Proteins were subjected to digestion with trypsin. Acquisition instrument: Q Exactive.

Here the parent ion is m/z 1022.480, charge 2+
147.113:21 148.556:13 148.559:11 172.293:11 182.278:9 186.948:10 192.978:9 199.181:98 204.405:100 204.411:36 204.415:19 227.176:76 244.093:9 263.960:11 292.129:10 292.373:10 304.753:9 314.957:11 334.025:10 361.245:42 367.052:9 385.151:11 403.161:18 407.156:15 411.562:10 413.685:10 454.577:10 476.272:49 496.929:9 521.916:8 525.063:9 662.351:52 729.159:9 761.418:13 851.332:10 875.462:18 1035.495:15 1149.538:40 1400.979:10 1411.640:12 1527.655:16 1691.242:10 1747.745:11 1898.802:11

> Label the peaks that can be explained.
y1 +K = 147.113 | y3 +TL = 361.245 | y4 +D = 476.272 | y5 +W = 662.351 | y6 +V = 761.418 | y7 +N = 875.462 | y8 +C[Carbamidomethyl] = 1035.495 | y9 +N = 1149.538 | y11 +DF = 1411.640 | b2 +LL = 227.176 | a2 = 199.181 | int. AGY = 292.129 | int. WDT-H2O = 385.151 | int. WDT = 403.161 | int. AGYD = 407.156

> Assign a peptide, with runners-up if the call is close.
LLAGYDDFNC[Carbamidomethyl]NVWDTLK
Assignment confidence: very high

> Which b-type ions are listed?
b2.

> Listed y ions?
y1, y3, y4, y5, y6, y7, y8, y9 and y11.

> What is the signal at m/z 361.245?
Ion: y3. m/z: 361.245. Corresponds to the last 3 residues (TLK), charge 1+.

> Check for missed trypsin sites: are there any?
No missed sites.